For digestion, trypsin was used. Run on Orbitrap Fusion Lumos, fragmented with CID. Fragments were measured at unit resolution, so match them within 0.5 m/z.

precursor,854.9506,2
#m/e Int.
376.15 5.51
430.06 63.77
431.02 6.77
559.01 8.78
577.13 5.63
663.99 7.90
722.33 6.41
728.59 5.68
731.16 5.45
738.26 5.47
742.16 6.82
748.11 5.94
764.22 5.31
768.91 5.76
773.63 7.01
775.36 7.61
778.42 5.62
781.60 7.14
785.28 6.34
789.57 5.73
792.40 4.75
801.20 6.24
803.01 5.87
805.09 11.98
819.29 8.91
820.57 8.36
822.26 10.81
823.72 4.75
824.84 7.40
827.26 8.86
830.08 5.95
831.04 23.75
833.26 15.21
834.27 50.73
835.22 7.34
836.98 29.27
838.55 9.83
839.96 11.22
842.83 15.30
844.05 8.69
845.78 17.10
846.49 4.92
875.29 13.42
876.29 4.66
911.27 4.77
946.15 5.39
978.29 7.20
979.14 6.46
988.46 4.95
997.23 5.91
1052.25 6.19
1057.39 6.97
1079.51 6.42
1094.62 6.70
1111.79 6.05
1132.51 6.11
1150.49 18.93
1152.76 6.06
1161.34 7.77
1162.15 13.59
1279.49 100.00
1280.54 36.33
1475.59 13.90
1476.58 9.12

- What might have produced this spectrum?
  [TMT6plex]-SIFSGIGSTAEPVSQ
Confidence: 0.99

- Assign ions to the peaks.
  m/z 559.01: y5
m/z 731.16: y7
m/z 875.29: y9
m/z 988.46: y10
m/z 1279.49: y13
m/z 577.13: b3
m/z 834.27: b6
m/z 978.29: b8
m/z 1079.51: b9
m/z 1150.49: b10
m/z 1475.59: b13
m/z 801.20: y8-NH3
m/z 430.06: y4 or b2
m/z 845.78: parent-H2O(2+)
m/z 835.22: b6 iso1
m/z 876.29: y9 iso1
m/z 1280.54: y13 iso1
m/z 1476.58: b13 iso1

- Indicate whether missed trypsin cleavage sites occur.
  There are none.

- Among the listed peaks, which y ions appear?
  y5, y7, y9, y10 and y13.

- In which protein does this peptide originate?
  Protein LYRIC (MTDH, Q86UE4), residues 344 to 358.

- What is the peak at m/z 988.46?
  m/z 988.46 is assigned as y10, that is, the last 10 residues (IGSTAEPVSQ), charge 1+.